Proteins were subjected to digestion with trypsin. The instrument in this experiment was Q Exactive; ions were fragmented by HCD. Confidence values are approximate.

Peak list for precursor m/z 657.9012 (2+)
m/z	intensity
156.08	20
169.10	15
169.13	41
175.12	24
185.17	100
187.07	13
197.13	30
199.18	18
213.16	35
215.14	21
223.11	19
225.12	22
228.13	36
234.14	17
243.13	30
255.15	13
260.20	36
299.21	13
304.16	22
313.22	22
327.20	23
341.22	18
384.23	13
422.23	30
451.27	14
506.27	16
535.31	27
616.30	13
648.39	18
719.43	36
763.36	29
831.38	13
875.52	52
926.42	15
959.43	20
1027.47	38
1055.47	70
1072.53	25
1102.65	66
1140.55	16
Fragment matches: 234.14 [y2 +SK]; 422.23 [y4 +ST]; 535.31 [y5 +I]; 875.52 [y9]; 1102.65 [y12 +GGL]; 213.16 [b2 +VL]; 327.20 [b4 +GG]; 185.17 [a2]; 299.21 [a4]; 228.13 [LGG internal]; 341.22 [LGGL internal]
Possible sequences:
1) VLGGLGIAVISTSK 90%
Mods: none
Molecular formula: C59H107N15O18
Monoisotopic mass: 1313.7919 Da
Intensity explained: 38%
Observed mass: 1313.788 Da
Residues the ladder does not order: V1-L2, G6-V9, S11-T12, S13-K14